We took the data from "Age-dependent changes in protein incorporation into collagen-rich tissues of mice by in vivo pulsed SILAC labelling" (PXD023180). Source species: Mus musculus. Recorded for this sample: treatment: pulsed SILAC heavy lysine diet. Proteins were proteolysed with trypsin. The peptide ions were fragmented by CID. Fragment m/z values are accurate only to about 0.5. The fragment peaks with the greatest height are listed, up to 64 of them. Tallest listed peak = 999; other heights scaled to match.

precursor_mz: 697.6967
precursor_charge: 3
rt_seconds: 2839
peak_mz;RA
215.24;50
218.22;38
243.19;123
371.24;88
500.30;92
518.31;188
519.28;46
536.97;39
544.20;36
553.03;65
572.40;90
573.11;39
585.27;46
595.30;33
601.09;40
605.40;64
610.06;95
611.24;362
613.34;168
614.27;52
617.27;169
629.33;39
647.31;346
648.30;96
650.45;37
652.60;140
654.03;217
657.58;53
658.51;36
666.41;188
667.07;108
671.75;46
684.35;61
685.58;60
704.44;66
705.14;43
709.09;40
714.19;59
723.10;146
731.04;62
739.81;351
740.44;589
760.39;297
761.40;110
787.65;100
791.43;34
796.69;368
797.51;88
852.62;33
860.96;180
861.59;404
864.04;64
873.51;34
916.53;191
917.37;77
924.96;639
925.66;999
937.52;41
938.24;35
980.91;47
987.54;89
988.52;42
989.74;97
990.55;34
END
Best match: LEQEIATYRNLLEGQDAK
Estimated confidence: near certain, 99%
Close rivals: none found
Modified residues: none; Elemental formula: C90H147N25O32; Precursor error: +1.9 ppm; Bonds covered: 14 of 17; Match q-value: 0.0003; Species: Mus musculus; Precursor neutral mass: 2090.068 Da; Stretches of unproven order: G14-D16, A17-K18
Fragment matches: 215.24: a2, 218.22: y2, 243.19: b2, 371.24: b3, 500.30: b4, 518.31: y5, 519.28: y5+i, 553.03: b9^2, 572.40: y10^2, 595.30: b5-H2O, 610.06: b10^2, 613.34: b5, 614.27: b5+i, 617.27: y16^3, 629.33: y6-H2O, 647.31: y6, 648.30: y6+i, 654.03: y11^2, 666.41: b11^2 or b6-H2O, 684.35: b6, 704.44: y12^2, 723.10: b12^2, 739.81: y13^2, 760.39: y7, 761.40: y7+i, 787.65: b13^2 or y14-H2O^2, 796.69: y14^2, 860.96: y15^2, 873.51: y8, 924.96: y16^2, 937.52: b16^2, 987.54: y9, 988.52: y9+i, 989.74: y17^2